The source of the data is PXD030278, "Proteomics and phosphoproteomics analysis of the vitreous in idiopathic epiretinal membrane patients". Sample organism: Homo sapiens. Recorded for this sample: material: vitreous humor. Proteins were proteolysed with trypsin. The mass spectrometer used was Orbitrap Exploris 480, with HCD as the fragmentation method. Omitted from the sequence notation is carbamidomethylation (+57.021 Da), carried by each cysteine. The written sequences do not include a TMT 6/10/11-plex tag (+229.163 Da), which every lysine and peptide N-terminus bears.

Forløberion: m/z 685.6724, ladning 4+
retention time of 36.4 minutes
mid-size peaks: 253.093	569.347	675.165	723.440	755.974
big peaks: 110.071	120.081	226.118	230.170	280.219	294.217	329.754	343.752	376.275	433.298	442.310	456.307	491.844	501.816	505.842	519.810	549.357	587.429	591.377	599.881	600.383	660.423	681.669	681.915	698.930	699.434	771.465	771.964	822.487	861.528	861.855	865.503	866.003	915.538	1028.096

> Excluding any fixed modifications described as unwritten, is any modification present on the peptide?
No modifications to list.

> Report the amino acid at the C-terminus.
It is lysine (K).

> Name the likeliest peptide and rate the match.
  KVPQVSTPTLVEVSRNLGK 99%

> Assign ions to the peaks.
y12++ 13C 771.964 | b4++ 456.307 | y12++ 771.465 | intact tag 230.170 | b2++ 343.752 | y14++ 13C 866.003 | b6++ 549.357 | y2 433.298 | b1 587.429 | b1++ 294.217 | b5++ 505.842 | b7++ 13C 600.383 | b7++ 599.881 | y14++ 865.503 | b9++ 13C 699.434 | y1 376.275 | y7++ 501.816 | y4 660.423 | b9++ 698.930